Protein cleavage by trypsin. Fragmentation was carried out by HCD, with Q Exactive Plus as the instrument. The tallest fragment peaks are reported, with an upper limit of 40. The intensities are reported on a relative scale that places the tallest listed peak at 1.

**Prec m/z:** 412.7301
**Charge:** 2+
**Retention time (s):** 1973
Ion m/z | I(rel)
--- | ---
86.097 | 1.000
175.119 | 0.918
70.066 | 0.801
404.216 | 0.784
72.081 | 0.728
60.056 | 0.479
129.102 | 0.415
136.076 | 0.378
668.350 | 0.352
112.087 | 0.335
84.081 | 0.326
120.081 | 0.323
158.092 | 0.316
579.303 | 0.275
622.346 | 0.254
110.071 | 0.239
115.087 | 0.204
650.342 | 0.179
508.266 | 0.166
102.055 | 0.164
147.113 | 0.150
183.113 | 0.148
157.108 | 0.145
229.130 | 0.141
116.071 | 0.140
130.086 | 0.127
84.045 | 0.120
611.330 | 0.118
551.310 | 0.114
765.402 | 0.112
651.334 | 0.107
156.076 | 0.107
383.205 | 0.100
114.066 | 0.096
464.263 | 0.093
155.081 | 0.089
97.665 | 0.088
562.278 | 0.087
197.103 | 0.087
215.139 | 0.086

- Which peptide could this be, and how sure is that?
  RGFFAAR
Assignment confidence: 99%

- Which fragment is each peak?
  immonium R-NH3 (112.087); immonium F (120.081); y1-H2O (157.108); y1-NH3 (158.092); y1 (175.119); b2-NH3 (197.103); y2-NH3 (229.130); p-NH3^2 (404.216); y4 (464.263); b4 (508.266); a5 (551.310); b5-NH3 (562.278); b5 (579.303); y5 (611.330); a6 (622.346); b6 (650.342); y6 (668.350)